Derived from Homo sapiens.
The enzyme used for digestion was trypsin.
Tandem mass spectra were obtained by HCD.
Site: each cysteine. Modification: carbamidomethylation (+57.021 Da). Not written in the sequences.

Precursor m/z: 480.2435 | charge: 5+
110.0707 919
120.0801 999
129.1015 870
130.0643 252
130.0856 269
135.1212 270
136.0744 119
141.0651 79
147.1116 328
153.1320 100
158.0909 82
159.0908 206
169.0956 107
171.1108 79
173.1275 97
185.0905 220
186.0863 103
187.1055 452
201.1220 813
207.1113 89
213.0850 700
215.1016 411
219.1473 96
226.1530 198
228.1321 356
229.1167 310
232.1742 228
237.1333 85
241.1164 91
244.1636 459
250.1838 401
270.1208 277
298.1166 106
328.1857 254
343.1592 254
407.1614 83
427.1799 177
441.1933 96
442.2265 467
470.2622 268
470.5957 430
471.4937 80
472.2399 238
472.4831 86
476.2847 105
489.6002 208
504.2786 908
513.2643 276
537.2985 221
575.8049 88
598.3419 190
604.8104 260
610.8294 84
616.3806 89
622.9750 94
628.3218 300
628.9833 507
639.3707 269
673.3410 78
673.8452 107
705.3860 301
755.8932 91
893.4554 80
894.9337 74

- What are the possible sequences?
  VDINAPDVEVHGPDWHLKMPK 0.99

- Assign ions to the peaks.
  imm H at 110.0707, y1-H2O+ at 129.1015, y16+++ at 628.9833, b4+ at 442.2265, y2+ at 244.1636, a2+ at 187.1055, b2+ at 215.1016, y1+ at 147.1116, b5+ at 513.2643, y1-NH3+ at 130.0856, y7++ at 470.2622, y10++ at 604.8104, b3+ at 328.1857, internal DIN at 343.1592, imm W at 159.0908, y2-H2O+ at 226.1530, y11++ 13C at 673.8452, internal PDVE at 441.1933, y5+ at 616.3806, internal HGPD at 407.1614, y11++ at 673.3410

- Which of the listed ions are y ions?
  y1, y2, y5, y7, y10, y11 and y16.

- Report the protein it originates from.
  Neuroblast differentiation-associated protein AHNAK (AHNAK, Q09666), residues 1492 to 1512.